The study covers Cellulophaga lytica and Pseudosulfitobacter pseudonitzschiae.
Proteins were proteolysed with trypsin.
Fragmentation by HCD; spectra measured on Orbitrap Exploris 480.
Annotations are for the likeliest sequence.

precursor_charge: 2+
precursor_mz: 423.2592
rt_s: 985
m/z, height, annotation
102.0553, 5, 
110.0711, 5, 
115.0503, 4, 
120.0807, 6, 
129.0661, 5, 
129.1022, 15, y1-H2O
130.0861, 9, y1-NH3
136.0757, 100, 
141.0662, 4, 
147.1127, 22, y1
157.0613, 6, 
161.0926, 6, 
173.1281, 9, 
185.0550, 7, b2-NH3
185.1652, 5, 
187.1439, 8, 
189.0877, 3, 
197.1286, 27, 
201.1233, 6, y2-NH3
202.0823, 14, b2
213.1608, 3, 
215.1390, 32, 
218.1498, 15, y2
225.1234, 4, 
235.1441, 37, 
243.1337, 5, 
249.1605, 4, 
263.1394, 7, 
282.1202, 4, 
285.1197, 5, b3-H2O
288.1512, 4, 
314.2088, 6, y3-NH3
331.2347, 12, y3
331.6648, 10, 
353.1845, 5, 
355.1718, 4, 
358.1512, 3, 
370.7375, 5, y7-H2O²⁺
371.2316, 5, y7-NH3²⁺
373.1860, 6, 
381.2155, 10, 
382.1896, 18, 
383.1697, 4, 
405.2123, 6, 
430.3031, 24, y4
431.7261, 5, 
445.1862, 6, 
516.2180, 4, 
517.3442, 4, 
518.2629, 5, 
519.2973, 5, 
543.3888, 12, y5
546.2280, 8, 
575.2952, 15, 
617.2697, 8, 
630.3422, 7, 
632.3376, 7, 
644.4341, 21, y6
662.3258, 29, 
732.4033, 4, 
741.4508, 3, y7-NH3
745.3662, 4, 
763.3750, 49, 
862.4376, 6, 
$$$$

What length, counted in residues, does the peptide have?
8 amino acid residues.

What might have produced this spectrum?
- SNTIVLAK | 99%
Further peaks fit a co-eluting peptide: ELYVTSGHYAK, 3+, precursor 423.21. Ions: b2 243.1337, y3 381.2155, y5 575.2952, y6 662.3258, y7 763.3750, y8 862.4376